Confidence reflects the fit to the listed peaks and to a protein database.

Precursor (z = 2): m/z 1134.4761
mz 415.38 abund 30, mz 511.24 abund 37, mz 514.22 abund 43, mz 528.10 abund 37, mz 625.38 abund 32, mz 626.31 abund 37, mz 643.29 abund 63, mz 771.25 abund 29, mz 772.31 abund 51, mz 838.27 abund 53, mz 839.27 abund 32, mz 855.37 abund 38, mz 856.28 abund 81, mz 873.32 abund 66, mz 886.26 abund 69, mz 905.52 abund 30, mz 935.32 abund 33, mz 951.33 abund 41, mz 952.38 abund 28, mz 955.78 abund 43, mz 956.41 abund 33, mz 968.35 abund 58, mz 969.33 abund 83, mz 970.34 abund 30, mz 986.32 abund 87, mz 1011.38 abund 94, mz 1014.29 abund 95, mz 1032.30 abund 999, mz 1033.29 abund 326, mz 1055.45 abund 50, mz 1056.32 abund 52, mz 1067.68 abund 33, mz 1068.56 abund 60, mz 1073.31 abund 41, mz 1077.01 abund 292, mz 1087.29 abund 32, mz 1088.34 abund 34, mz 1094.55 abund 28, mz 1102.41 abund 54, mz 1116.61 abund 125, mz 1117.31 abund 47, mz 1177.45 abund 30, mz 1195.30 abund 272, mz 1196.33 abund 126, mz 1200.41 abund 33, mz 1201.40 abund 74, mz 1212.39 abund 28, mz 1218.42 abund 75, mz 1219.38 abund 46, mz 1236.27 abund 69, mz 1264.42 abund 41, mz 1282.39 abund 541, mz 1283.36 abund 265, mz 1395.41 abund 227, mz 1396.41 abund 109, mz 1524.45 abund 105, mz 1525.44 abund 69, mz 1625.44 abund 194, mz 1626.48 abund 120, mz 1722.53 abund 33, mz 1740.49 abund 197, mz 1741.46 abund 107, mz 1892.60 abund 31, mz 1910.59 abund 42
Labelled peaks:
1032.30 y8
1282.39 y10
1033.29 y8 M+1
1077.01 y18(2+)
1195.30 y9
1283.36 y10 M+1
1395.41 y11
1740.49 y14
1625.44 y13 or b14
1196.33 y9 M+1
1396.41 y11 M+1
1741.46 y14 M+1
1524.45 y12
1014.29 y8-18
986.32 b9
969.33 b9-17
856.28 b8-17
1218.42 b11-18
1236.27 b11
1525.44 y12 M+1
873.32 b8
968.35 b9-18
1056.32 b10-17
772.31 y6
1055.45 b10-18
514.22 y4
955.78 y16(2+)
1910.59 y16
1264.42 y10-18
1073.31 b10
528.10 b5
935.32 y7
1722.53 y14-18
1892.60 y16-18
1177.45 y9-18
970.34 b9-17 M+1
Matches:
#1 DNQGIDTEISYPYEEHDDK (0.90)
Mods: none | Chemical formula: C96H138N24O40 | Monoisotopic mass: 2266.9502 Da | Error: -5.5 ppm | Matched intensity: 79% | Neutral mass: 2266.938 Da

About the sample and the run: Source organism: Bemisia tabaci. The sample: material: whole adult insects; medium: cotton seedlings. The protease here was trypsin. The instrument used was LTQ Orbitrap Velos. Fragment masses are of low resolution, good to about 0.5 m/z.